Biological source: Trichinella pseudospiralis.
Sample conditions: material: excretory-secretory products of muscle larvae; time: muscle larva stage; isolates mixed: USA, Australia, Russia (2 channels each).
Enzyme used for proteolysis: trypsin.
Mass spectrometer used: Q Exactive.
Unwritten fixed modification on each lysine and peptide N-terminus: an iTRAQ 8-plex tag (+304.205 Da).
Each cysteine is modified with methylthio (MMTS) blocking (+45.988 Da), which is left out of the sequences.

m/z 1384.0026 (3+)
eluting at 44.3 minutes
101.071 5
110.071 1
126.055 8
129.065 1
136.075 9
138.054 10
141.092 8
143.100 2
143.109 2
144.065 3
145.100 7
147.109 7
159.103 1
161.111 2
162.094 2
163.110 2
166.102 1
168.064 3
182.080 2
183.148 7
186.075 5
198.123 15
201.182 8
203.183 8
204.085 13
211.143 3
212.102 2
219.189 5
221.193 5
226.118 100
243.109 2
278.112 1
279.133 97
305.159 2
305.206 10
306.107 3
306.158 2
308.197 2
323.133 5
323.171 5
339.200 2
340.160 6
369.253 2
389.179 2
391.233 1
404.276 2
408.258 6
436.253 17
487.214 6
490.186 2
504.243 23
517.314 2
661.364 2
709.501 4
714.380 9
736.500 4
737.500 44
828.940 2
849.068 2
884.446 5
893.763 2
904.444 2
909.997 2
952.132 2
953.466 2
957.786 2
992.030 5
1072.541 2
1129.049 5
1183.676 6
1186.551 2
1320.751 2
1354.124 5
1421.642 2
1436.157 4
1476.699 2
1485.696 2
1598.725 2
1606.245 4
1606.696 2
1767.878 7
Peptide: KPSFDHMGMQPNYDTEGYYVQNPQPLPQPY
Probability: 90%
Formula: C174[13C]14H273N45[15N]2O55S2
Calculated mass: 4148.9862 Da
Precursor mass error: -0.1 ppm
Intensity explained: 48%
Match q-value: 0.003
Precursor neutral mass: 4148.986 Da
Order not fixed by the main ion series: P2-D5, M7-Q10, P11-D14, T15-Y18, Y19-N22, P23-Q24, P25-L26, P27-Q28
Peak annotations:
m/z 279.133: y2
m/z 737.500: b1
m/z 504.243: y4
m/z 436.253: int. PQPL
m/z 714.380: y6
m/z 136.075: imm Y
m/z 1767.878: b10
m/z 340.160: int. QPN
m/z 487.214: y4-NH3
m/z 1183.676: b5
m/z 1129.049: b14 2+
m/z 884.446: b10 2+
m/z 101.071: imm Q
m/z 1354.124: b18 2+
m/z 323.171: int. PQP
m/z 1606.245: b22 2+
m/z 709.501: a1
m/z 661.364: int. PQPLPQ
m/z 1606.696: y27-NH3 2+
m/z 389.179: y3-H2O
m/z 182.080: y1
m/z 490.186: int. PNYD
m/z 1320.751: b6
m/z 1476.699: b20-NH3 2+
m/z 308.197: int. PLP
m/z 339.200: int. QPL
m/z 369.253: b1 2+
m/z 110.071: imm H